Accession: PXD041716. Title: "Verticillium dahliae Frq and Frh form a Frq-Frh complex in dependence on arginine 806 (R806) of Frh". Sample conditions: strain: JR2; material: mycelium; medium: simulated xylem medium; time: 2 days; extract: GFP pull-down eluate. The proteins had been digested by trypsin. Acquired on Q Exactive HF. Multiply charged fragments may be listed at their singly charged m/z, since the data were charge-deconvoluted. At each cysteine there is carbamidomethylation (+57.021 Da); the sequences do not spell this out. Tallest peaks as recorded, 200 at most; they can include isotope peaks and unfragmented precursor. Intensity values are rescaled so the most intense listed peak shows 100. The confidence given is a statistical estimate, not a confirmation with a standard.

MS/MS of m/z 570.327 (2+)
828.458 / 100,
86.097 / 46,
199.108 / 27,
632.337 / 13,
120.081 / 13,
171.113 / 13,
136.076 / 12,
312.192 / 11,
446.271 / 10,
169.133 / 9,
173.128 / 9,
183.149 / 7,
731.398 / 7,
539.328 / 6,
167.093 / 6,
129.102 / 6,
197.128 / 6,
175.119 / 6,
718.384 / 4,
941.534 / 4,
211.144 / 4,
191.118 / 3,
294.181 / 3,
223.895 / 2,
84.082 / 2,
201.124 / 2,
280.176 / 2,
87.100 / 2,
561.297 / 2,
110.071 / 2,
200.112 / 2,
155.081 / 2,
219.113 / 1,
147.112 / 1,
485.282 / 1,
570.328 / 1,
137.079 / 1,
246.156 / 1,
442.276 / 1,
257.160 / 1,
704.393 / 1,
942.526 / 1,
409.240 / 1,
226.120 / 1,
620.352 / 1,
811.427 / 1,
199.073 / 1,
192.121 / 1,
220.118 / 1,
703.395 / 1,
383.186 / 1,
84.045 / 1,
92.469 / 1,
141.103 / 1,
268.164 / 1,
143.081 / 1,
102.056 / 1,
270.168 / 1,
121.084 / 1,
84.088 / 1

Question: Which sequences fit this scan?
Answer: TPIPVADLASR
Probability: 99%

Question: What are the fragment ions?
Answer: Imm-L/I at 86.097 | Imm-L/I+i at 87.100 | internal PV-CO at 169.133 | a2 at 171.113 | y1 at 175.119 | internal PI-CO at 183.149 | internal PV at 197.128 | b2 at 199.108 | b2+i at 200.112 | internal PI at 211.144 | internal PVA at 268.164 | b3-H2O at 294.181 | b3 at 312.192 | b4 at 409.240 | y4 at 446.271 | y5 at 561.297 | prec^2 at 570.328 | y6 at 632.337 | y7 at 731.398 | y8-NH3 at 811.427 | y8 at 828.458 | y9 at 941.534